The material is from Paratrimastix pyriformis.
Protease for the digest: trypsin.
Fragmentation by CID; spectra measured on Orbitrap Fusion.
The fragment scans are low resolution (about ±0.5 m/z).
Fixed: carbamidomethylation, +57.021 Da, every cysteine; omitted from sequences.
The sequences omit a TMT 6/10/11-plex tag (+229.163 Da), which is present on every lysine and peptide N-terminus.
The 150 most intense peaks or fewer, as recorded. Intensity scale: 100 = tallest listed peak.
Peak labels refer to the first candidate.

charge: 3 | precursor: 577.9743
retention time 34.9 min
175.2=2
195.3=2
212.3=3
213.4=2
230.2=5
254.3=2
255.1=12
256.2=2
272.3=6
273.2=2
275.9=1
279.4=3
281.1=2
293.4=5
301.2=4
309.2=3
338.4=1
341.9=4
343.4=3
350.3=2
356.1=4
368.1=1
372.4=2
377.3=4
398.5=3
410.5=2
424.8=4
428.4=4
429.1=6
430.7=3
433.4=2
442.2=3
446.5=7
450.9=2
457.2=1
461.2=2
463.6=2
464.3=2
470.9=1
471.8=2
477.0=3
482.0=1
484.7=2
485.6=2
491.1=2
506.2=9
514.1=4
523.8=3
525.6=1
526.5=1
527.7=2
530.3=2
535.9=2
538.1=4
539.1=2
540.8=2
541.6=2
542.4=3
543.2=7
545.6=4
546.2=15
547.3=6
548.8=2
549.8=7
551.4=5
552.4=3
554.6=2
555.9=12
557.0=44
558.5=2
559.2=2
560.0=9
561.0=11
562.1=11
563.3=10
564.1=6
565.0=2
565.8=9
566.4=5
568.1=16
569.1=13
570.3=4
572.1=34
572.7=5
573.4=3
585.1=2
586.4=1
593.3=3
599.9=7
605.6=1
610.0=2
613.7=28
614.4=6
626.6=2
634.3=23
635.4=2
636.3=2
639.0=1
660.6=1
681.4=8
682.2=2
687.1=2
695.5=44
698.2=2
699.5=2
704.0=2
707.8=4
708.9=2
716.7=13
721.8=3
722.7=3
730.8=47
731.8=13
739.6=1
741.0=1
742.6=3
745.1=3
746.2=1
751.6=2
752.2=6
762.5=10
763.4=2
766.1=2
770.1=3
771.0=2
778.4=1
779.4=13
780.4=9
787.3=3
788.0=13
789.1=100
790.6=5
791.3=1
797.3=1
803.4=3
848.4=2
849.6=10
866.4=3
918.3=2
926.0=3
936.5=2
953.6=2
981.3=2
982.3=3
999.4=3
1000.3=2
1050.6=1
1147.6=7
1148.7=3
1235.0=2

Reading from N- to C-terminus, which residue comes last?
That is arginine (R).

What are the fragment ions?
- y1 +R, 175.2
- y2 +P, 272.3
- y4 +YA, 506.2
- y6 +GA, 634.3
- y7 +Q, 762.5
- y8 +S, 849.6
- y9 +S, 936.5
- y11 +PN, 1147.6
- y13(2+) +QR, 716.7
- b1 +A, 301.2
- b10(2+), 613.7
- b11(2+) +Y, 695.5
- b12(2+) +A, 730.8
- y2-NH3, 255.1
- y11-NH3(2+) or y11-H2O(2+), 565.8
- b13(2+) or b5-NH3, 779.4
- precursor-H2O(3+), 572.1
- y6 isotope, 635.4
- y7 isotope, 763.4
- y11 isotope, 1148.7

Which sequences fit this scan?
* AQRPNSSQGAYAPR | 99%